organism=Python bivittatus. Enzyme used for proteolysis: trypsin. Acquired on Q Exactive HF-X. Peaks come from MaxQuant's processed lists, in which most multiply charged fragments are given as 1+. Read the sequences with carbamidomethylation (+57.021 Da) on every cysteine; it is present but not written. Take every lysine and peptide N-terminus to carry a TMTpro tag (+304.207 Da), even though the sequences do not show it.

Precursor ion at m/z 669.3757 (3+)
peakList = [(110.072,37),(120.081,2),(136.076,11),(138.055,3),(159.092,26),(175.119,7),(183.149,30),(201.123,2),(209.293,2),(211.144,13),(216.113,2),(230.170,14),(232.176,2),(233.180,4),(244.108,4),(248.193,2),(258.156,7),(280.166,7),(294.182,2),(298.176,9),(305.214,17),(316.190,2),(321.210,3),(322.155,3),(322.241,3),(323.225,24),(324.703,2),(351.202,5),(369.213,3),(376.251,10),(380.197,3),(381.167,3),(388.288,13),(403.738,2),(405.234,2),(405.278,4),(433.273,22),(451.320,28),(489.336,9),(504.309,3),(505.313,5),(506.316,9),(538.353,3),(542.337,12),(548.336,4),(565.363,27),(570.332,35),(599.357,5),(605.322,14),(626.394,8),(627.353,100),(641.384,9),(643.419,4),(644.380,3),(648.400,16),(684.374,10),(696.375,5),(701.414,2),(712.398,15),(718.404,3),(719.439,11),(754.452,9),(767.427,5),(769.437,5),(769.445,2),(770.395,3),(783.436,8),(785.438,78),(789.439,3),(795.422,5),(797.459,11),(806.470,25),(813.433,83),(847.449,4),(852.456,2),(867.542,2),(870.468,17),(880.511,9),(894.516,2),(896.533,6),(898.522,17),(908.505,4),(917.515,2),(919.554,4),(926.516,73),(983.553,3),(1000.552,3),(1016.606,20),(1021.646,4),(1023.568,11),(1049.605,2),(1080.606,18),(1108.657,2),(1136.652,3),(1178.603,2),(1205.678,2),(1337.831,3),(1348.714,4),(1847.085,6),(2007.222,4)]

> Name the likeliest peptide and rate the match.
QHGWLPISAM(ox)NK
Assignment confidence: high, 99%
Alternatives: none close

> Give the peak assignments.
110.072 -> immonium H, 159.092 -> immonium W, 183.149 -> int LP-CO, 201.123 -> int IS, 211.144 -> int LP, 216.113 -> int GW-CO, 244.108 -> int GW, 280.166 -> int PIS-H2O, 298.176 -> int PIS, 305.214 -> whole tag, 369.213 -> int PISA, 381.167 -> int HGW, 405.278 -> a1, 433.273 -> b1, 451.320 -> y1, 542.337 -> a2, 548.336 -> y2-NH3, 565.363 -> y2, 570.332 -> b2, 599.357 -> a3, 627.353 -> b3, 648.400 -> y3-CH4SO, 712.398 -> y3, 719.439 -> y4-CH4SO, 783.436 -> y4, 785.438 -> a4, 795.422 -> b4-H2O, 806.470 -> y5-CH4SO, 813.433 -> b4, 852.456 -> y5-H2O, 870.468 -> y5, 898.522 -> a5, 908.505 -> b5-H2O, 919.554 -> y6-CH4SO, 926.516 -> b5, 983.553 -> y6, 1016.606 -> y7-CH4SO, 1023.568 -> b6, 1080.606 -> y7, 1108.657 -> a7, 1136.652 -> b7, 1205.678 -> b8-H2O

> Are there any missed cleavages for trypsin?
The peptide contains none.

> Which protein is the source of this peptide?
NADH dehydrogenase [ubiquinone] flavoprotein 2, mitochondrial isoform X1 (LOC103066080, A0A9F2WDI3), residues 85 to 96.